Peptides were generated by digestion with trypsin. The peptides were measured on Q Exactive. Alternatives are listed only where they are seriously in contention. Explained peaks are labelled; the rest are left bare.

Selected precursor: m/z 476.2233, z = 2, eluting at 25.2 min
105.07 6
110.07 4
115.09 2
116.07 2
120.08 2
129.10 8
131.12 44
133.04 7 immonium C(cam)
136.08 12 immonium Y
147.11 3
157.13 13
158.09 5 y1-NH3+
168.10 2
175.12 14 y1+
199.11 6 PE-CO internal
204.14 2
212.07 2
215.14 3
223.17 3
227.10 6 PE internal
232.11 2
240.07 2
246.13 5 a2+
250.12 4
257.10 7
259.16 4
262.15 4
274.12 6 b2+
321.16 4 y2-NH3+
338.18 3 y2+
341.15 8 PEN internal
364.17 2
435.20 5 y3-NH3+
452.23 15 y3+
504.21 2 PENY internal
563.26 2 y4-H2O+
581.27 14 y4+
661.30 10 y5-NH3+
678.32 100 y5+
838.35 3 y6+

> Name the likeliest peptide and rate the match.
LC[+57.0215]PENYR (confidence 0.99)

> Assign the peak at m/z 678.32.
The ion y5+ gives the peak at m/z 678.32; it corresponds to the last 5 residues (PENYR), charge 1+.

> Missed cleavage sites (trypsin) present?
No missed cleavages.